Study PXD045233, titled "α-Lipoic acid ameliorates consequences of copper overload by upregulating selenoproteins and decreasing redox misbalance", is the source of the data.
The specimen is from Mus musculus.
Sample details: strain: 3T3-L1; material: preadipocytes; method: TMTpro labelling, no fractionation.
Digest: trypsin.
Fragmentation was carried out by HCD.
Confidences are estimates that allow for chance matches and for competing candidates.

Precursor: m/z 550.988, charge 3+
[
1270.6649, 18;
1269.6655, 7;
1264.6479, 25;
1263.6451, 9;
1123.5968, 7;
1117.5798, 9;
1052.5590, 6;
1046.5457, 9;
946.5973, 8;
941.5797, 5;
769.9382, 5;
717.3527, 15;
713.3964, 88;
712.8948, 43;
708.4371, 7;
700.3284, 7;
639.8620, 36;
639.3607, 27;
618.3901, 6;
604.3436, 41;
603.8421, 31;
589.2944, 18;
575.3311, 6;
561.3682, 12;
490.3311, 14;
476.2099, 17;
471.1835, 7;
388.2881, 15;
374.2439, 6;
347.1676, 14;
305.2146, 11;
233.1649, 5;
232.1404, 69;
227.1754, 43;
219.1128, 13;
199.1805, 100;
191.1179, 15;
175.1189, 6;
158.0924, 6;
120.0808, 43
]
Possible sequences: {"LIFAGK[TMTpro]QLEDGR": "99%"}
Modifications: a TMTpro tag on K6; Matched intensity: 73%; Neutral mass: 1649.942 Da; Order taken from the database: none
Ion assignments: 175.1189 = y1 | 232.1404 = y2 | 347.1676 = y3 | 476.2099 = y4 | 589.2944 = y5 | 717.3527 = y6 | 575.3311 = y7²⁺ | 603.8421 = y8²⁺ | 639.3607 = y9²⁺ | 712.8948 = y10²⁺ | 227.1754 = b2 | 374.2439 = b3 | 158.0924 = y1-NH3 | 700.3284 = y6-NH3 | 199.1805 = a2 | 191.1179 = int. FA-CO | 219.1128 = int. FA | 490.3311 = int. GK[TMTpro] | 561.3682 = int. K[TMTpro]Q | 618.3901 = int. GK[TMTpro]Q | 708.4371 = int. FAGK[TMTpro] | 120.0808 = imm. F | 305.2146 = tag ion | 604.3436 = y8²⁺+i | 639.8620 = y9²⁺+i